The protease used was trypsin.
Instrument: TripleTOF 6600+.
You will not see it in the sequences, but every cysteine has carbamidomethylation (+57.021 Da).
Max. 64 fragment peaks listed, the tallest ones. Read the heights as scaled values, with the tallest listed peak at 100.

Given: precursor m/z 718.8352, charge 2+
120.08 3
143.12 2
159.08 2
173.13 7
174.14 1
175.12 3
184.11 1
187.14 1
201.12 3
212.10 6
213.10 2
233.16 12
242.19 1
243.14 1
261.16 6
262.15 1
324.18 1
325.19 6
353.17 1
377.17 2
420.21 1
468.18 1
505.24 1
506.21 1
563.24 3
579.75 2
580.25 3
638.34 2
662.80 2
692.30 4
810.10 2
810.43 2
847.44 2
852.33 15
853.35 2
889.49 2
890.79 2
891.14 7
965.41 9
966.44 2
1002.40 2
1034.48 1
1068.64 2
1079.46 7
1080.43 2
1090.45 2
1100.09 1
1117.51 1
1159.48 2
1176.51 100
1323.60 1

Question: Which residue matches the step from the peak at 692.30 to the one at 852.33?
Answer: Peak-to-peak difference 160.03; matches cysteine (C) with carbamidomethylation, residue mass 160.03.

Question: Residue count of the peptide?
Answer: It contains 11 residues.

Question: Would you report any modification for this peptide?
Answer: No, there is none to report.

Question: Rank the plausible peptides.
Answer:
  LFPNICEWSDR | confident, 99%

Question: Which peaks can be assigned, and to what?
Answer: 175.12 is y1 | 377.17 is y3 | 692.30 is y5 | 852.33 is y6 | 965.41 is y7 | 1079.46 is y8 | 1176.51 is y9 | 1323.60 is y10 | 261.16 is b2 | 1159.48 is y9-NH3 | 579.75 is y9-H2O++ | 580.25 is y9-NH3++ | 233.16 is a2 | 184.11 is int PN-CO | 212.10 is int PN | 325.19 is int PNI